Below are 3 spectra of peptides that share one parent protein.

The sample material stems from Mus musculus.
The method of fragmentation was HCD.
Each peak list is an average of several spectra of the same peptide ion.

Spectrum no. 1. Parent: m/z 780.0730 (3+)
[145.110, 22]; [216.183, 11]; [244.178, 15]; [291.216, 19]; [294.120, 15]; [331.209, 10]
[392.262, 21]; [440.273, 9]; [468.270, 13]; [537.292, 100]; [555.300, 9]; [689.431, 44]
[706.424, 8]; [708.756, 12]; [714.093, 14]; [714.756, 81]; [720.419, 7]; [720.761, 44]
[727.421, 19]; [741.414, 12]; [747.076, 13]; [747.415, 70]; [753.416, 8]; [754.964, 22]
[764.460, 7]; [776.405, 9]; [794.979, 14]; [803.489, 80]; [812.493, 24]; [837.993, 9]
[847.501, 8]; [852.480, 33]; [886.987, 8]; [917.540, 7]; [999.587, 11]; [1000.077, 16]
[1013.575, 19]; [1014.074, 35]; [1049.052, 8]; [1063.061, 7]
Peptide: [iTRAQ4plex]-VSHS[Phospho]PPPK[iTRAQ4plex]QRS[Phospho]PTVTK[iTRAQ4plex]
Probability: 0.99
Runners-up: n/a
Fragment assignments: intact tag = 145.110; a1 = 216.183; b1 = 244.178; y1 = 291.216; b2 = 331.209; y2 = 392.262; a3 = 440.273; b3 = 468.270; b4-H3PO4 = 537.292; y5 = 689.431; y10-H3PO4 2+ = 706.424; precursor-H3PO4 3+ = 747.415; y11-H3PO4 2+ = 754.964; b11-H3PO4 2+ = 776.405; y12-H3PO4 2+ = 803.489; y12 2+ = 852.480; y13-H3PO4 2+ = 886.987

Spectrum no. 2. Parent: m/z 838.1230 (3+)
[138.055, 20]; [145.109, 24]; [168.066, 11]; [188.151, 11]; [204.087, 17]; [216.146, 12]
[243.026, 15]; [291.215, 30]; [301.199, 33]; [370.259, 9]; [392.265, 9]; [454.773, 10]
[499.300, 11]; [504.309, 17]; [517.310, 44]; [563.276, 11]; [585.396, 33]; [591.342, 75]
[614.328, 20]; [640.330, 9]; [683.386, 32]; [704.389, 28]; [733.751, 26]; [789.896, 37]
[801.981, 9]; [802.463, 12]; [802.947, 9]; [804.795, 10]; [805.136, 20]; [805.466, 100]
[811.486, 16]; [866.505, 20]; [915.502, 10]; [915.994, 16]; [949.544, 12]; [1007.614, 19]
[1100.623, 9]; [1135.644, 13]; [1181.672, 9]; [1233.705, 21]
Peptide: [iTRAQ4plex]-APK[iTRAQ4plex]PEPVPEPK[iTRAQ4plex]EPS[Phospho]PEK[iTRAQ4plex]
Probability: 0.99
Runners-up: n/a
Fragment assignments: intact tag = 145.109; a1 = 188.151; b1 = 216.146; y1 = 291.215; int PK[iTRAQ4plex] = 370.259; b6 2+ = 454.773; y3-H2O = 499.300; b7 2+ = 504.309; y3 = 517.310; b3 = 585.396; y8-H3PO4 2+ = 591.342; y8 2+ = 640.330; y5-H3PO4 = 683.386; y10-H3PO4 2+ = 704.389; b11 2+ = 801.981; precursor-H3PO4 3+ = 805.466; b5 = 811.486; b12 2+ = 866.505; y14-H3PO4 2+ = 915.502; y14-H3PO4 2+ M+1 = 915.994; b14-H3PO4 2+ = 949.544; b7 = 1007.614; y8-H3PO4 = 1181.672; b9 = 1233.705

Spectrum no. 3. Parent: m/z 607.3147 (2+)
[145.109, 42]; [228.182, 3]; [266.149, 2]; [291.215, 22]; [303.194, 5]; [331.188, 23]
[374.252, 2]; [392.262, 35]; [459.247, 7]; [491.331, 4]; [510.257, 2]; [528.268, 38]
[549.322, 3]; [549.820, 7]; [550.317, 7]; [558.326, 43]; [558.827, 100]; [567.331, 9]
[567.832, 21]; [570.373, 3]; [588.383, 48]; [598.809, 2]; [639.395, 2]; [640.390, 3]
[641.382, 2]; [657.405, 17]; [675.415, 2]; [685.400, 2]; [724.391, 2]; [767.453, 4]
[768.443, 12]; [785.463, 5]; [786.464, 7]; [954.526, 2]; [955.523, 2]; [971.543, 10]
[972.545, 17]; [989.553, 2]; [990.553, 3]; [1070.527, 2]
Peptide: [iTRAQ4plex]-WQS[Phospho]PVTK[iTRAQ4plex]
Probability: 0.99
Runners-up: n/a
Fragment assignments: intact tag = 145.109; y1 = 291.215; a1 = 303.194; b1 = 331.188; y2-H2O = 374.252; y2 = 392.262; b2 = 459.247; y3 = 491.331; b3-H3PO4 = 528.268; precursor-H3PO4 2+ = 558.326; y4-H2O = 570.373; y4 = 588.383; y5-H3PO4 = 657.405; b5-H3PO4 = 724.391; y6-H3PO4 = 785.463

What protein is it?
Serine/arginine repetitive matrix protein 1 (Srrm1, Q52KI8).

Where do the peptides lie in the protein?
APKPEPVPEPKEPSPEK (247-263), WQSPVTK (548-554), VSHSPPPKQRSPTVTK (654-669).

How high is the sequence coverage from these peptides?
Of 946 residues, they cover 40 (4%).